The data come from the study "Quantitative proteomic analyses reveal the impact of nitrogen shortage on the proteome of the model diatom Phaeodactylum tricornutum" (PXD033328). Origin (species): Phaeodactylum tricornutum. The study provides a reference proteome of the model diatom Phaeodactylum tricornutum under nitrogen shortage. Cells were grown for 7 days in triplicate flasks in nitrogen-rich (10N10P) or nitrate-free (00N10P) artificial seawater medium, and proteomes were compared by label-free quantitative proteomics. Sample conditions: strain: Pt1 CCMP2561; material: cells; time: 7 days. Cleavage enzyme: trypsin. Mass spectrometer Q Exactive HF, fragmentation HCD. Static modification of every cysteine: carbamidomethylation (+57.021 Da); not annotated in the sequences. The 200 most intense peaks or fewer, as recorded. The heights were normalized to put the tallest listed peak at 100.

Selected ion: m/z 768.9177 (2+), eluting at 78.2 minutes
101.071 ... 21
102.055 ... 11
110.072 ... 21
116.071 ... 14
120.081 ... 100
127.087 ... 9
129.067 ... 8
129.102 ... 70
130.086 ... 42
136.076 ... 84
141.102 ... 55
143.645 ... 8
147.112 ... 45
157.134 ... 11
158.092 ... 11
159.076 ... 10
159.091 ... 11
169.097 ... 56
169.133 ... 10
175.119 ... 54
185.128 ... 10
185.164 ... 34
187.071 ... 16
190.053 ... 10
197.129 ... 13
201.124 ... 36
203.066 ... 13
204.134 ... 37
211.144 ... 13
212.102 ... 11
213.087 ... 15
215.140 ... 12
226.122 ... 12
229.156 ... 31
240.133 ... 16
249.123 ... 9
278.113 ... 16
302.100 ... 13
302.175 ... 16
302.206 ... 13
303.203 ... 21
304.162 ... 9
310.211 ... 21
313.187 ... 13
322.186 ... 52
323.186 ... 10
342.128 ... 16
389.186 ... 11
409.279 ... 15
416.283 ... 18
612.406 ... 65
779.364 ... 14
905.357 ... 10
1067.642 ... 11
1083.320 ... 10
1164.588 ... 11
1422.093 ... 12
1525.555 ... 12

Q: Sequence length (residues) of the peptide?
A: 16 residues in total.

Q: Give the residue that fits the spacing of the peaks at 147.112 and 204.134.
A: The interval measures 57.022 and matches glycine (G), residue mass 57.021.

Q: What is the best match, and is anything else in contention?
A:
1. GEDPAAGDVLPVLVGK (confidence 99%)

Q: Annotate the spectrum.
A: 147.112: y1+ +K, 204.134: y2+ +G, 303.203: y3+ +V, 416.283: y4+ +L, 612.406: y6+ +PV, 1067.642: y11+, 187.071: b2+ +GE, 302.100: b3+ +D, 129.102: y1-H2O+, 130.086: y1-NH3+, 159.076: a2+, 240.133: internal PAA, 310.211: internal VLP, 342.128: internal EDP, 409.279: internal VLPV, 102.055: immonium E

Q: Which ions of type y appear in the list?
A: y1, y2, y3, y4, y6 and y11.

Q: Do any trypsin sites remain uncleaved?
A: None were missed.

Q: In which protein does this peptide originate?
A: Uncharacterized protein (PHATRDRAFT_49509, B7GAU8), residues 87 to 102.